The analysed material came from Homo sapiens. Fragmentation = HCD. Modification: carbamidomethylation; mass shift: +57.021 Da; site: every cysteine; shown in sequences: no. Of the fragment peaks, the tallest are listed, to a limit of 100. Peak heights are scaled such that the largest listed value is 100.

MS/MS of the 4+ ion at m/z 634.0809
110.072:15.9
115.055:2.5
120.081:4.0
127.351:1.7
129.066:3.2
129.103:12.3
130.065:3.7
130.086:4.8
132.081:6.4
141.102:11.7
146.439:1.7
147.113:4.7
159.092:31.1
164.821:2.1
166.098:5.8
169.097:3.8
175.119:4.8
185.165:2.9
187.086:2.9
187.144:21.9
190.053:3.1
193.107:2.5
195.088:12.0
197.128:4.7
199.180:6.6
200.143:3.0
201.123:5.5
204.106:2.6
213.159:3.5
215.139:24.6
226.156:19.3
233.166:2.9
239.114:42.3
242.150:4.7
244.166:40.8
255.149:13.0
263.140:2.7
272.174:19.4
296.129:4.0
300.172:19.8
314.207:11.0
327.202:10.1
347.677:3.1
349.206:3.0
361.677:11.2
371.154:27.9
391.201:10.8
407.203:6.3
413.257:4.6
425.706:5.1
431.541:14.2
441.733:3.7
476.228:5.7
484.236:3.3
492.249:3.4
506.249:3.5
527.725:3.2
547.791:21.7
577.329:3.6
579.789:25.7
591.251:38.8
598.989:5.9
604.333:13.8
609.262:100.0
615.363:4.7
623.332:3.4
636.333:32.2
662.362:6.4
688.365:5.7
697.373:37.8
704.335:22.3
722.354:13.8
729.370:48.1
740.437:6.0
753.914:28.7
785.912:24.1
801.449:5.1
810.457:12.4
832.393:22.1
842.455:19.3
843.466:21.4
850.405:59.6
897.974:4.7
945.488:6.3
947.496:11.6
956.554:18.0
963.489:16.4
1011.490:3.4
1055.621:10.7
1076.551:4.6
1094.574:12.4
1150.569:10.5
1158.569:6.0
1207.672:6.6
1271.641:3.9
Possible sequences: {"HTPASDIQIIWLFERPHTM[Oxidation]PK": 0.99}
Elemental formula: C116H177N31O31S; Precursor error: -0.1 ppm; Bond coverage: 14 of 20; Source protein: HEPACAM family member 2 (HEPACAM2, A8MVW5); Protein positions: 58-78; Species: Homo sapiens; Precursor neutral mass: 2532.294 Da
Fragment matches: {"147.113": "y1", "244.166": "y2", "391.201": "y3", "492.249": "y4", "441.733": "y7++", "1158.569": "y9", "579.789": "y9++", "636.333": "y10++", "729.370": "y11++", "785.912": "y12++", "842.455": "y13++", "239.114": "b2", "407.203": "b4", "204.106": "b4++", "609.262": "b6", "361.677": "b7++", "850.405": "b8", "425.706": "b8++", "963.489": "b9", "688.365": "b12++", "129.103": "y1-H2O", "130.086": "y1-NH3", "226.156": "y2-H2O", "327.202": "y3-CH4SO", "662.362": "y6-CH4SO", "1094.574": "y9-CH4SO", "547.791": "y9-CH4SO++", "604.333": "y10-CH4SO++", "697.373": "y11-CH4SO++", "753.914": "y12-CH4SO++", "810.457": "y13-CH4SO++", "897.974": "y14-NH3++", "476.228": "b5-H2O", "591.251": "b6-H2O", "296.129": "b6-H2O++", "704.335": "b7-H2O", "832.393": "b8-H2O", "141.102": "int. PA-CO", "169.097": "int. PA", "242.150": "int. IQ", "272.174": "int. IW-CO", "300.172": "int. IW", "371.154": "int. PASD", "413.257": "int. IIW", "110.072": "imm H", "120.081": "imm F", "159.092": "imm W"}